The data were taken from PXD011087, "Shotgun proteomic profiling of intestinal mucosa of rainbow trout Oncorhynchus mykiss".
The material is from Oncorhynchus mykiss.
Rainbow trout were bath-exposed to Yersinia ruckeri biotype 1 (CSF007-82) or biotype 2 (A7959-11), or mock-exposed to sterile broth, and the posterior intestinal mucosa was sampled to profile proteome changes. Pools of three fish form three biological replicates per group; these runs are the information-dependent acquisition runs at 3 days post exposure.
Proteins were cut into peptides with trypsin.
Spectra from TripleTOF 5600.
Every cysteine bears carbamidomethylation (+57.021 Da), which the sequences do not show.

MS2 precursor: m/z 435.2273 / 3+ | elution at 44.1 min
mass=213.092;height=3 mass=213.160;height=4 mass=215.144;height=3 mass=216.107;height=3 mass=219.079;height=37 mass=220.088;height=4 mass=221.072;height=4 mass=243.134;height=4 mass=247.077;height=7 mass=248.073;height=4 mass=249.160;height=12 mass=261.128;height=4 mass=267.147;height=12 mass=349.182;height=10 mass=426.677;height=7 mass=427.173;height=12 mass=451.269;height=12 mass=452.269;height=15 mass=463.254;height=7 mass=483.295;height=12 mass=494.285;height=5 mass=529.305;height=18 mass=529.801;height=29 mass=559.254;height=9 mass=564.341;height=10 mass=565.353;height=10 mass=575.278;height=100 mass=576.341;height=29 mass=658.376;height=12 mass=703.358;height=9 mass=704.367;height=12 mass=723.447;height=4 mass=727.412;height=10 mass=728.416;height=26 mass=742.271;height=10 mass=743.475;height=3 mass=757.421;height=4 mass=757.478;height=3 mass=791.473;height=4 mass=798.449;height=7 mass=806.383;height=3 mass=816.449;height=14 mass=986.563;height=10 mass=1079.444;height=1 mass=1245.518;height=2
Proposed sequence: DMAGLLKPESSR - 0.90
Modified residues: none | Theoretical neutral mass: 1302.6602 Da | Bond coverage: 5 of 11 | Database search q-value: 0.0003 | Observed mass: 1302.660 Da
Marked peaks:
  575.28 y5
  219.08 a2
  529.31 y10^2
  816.45 y7
  349.18 y3
  986.56 y9
  247.08 b2
  798.45 y7-H2O